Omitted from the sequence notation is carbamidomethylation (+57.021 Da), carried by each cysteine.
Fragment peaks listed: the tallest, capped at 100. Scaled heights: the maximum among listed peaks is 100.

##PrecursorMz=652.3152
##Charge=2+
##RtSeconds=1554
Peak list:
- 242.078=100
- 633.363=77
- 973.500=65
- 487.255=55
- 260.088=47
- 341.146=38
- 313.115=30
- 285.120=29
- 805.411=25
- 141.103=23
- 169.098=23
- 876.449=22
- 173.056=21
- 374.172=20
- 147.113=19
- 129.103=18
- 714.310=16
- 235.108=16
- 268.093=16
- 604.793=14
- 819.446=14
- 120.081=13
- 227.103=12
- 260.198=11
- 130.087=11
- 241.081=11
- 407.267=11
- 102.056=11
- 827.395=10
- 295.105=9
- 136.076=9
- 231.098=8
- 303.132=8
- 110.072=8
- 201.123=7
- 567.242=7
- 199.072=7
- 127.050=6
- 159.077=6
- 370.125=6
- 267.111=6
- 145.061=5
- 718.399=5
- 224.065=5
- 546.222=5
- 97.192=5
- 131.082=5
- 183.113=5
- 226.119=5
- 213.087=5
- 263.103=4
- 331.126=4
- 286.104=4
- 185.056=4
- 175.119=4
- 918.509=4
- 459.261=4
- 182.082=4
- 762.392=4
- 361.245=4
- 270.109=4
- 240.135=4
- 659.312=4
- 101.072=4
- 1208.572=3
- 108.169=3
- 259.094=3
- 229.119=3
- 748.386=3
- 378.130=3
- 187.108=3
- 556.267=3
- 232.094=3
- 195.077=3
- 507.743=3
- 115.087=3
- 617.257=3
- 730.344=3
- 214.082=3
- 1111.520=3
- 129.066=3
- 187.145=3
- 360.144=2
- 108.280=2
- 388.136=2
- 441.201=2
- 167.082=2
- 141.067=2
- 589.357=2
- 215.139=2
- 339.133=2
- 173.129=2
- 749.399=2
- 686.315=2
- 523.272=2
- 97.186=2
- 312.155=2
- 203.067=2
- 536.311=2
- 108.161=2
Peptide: GDSAPAGDPEFIK (almost certain, 99%)
Modifications: none | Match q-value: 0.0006 | Cleavage: one end was not made by the enzyme
Assignments: 147.113 [y1]; 260.198 [y2]; 407.267 [y3]; 536.311 [y4]; 633.363 [y5]; 748.386 [y6]; 805.411 [y7]; 876.449 [y8]; 973.500 [y9]; 487.255 [y9^2]; 173.056 [b2]; 260.088 [b3]; 331.126 [b4]; 129.103 [y1-18]; 130.087 [y1-17]; 242.078 [b3-18]; 313.115 [b4-18]; 145.061 [a2]; 232.094 [a3]; 303.132 [a4]; 101.072 [internal AG-28]; 129.066 [internal AG]; 131.082 [internal SA-28]; 141.067 [internal SA-18]; 141.103 [internal AP-28]; 159.077 [internal SA]; 169.098 [internal AP]; 185.056 [internal DS-18]; 203.067 [internal DS]; 213.087 [internal DP]; 226.119 [internal PAG]; 227.103 [internal PE]; 240.135 [internal APA]; 270.109 [internal GDP]; 341.146 [internal PAGD]; 374.172 [internal PEF]; 567.242 [internal PAGDPE]; 102.056 [immonium E]; 120.081 [immonium F]

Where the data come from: Sample conditions: material: dried whole insect powder. Proteolytic enzyme: trypsin. The experiment used Q Exactive HF as its mass spectrometer.